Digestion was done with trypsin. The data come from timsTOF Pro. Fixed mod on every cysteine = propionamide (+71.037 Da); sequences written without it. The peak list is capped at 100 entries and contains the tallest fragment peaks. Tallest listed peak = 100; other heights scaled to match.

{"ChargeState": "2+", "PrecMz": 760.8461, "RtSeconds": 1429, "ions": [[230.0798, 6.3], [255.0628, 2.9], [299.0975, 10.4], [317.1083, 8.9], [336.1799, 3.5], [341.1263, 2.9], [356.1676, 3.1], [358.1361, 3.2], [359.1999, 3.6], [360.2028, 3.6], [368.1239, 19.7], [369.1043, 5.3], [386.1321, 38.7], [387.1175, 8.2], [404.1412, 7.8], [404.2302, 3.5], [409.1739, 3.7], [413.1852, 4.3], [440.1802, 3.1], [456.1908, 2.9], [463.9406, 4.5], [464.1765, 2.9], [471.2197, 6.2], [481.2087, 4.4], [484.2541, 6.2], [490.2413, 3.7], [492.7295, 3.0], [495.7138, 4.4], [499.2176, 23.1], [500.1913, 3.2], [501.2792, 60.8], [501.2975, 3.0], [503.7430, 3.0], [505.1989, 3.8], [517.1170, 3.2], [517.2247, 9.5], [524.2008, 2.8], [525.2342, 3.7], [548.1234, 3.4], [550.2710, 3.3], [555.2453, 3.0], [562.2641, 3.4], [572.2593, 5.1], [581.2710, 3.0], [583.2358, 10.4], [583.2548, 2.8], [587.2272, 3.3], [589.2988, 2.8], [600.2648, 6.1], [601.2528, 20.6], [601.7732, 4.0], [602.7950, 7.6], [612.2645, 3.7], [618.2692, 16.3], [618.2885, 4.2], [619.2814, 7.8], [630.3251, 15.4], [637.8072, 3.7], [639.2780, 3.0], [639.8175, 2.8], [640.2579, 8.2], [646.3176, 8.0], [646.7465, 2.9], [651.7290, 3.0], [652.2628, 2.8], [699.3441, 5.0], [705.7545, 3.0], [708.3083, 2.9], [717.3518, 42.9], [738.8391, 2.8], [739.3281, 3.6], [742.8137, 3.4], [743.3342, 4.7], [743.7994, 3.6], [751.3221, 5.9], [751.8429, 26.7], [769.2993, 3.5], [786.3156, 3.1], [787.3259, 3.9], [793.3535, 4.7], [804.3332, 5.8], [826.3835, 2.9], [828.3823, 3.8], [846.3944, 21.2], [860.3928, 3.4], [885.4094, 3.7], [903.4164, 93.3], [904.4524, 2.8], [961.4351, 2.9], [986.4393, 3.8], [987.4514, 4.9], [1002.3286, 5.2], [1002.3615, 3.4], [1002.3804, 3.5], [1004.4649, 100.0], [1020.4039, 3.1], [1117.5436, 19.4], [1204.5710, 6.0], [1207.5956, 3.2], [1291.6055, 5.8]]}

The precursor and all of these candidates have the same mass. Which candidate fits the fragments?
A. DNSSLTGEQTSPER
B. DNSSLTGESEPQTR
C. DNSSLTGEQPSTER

Answer B: DNSSLTGESEPQTR.

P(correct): 0.99
Annotated peaks:
mz,ion
404.2302,y3+
501.2792,y4+
630.3251,y5+
717.3518,y6+
846.3944,y7+
903.4164,y8+
1004.4649,y9+
1117.5436,y10+
1204.5710,y11+
602.7950,y11++
1291.6055,y12+
646.3176,y12++
230.0798,b2+
317.1083,b3+
404.1412,b4+
517.2247,b5+
618.2692,b6+
804.3332,b8+
1020.4039,b10+
484.2541,y4-NH3+
699.3441,y6-H2O+
828.3823,y7-H2O+
885.4094,y8-H2O+
986.4393,y9-H2O+
987.4514,y9-NH3+
550.2710,y10-H2O++
637.8072,y12-NH3++
299.0975,b3-H2O+
386.1321,b4-H2O+
387.1175,b4-NH3+
499.2176,b5-H2O+
500.1913,b5-NH3+
600.2648,b6-H2O+
601.2528,b6-NH3+
786.3156,b8-H2O+
787.3259,b8-NH3+
751.8429,parent-H2O++